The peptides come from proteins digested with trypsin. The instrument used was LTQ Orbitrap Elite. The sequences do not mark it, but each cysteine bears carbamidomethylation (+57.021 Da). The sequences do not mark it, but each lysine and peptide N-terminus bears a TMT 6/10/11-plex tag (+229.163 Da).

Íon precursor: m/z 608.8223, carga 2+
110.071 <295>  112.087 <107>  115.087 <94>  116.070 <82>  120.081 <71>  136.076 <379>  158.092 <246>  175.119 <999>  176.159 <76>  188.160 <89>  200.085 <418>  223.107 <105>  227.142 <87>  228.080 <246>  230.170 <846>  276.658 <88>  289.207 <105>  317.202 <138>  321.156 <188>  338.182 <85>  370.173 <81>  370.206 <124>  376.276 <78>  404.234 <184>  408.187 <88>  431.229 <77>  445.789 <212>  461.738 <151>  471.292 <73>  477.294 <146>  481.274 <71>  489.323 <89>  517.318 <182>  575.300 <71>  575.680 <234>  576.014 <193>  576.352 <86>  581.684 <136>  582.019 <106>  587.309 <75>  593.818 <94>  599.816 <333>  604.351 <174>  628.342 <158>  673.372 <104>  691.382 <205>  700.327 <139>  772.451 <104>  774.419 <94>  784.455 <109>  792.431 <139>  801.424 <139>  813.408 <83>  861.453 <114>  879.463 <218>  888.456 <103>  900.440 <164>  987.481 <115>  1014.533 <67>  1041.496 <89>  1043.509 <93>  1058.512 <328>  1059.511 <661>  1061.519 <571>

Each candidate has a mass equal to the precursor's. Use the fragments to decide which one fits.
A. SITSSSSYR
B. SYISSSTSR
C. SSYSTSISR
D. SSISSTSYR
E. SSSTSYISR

Candidate D: SSISSTSYR. Series b and y, matched ions: 6 for A, 3 for B, 5 for C, 12 for D and 5 for E.

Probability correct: 0.99
Fragment assignments: 112.087 is R-17 immonium; 136.076 is Y immonium; 158.092 is y1-17; 175.119 is y1; 230.170 is whole tag; 289.207 is a1; 317.202 is b1; 321.156 is y2-17; 338.182 is y2; 404.234 is b2; 408.187 is y3-17; 489.323 is a3; 517.318 is b3; 576.352 is a4; 599.816 is parent-18^2; 604.351 is b4; 673.372 is b5-18; 691.382 is b5; 700.327 is y6; 774.419 is b6-18; 792.431 is b6; 813.408 is y7; 861.453 is b7-18; 879.463 is b7; 900.440 is y8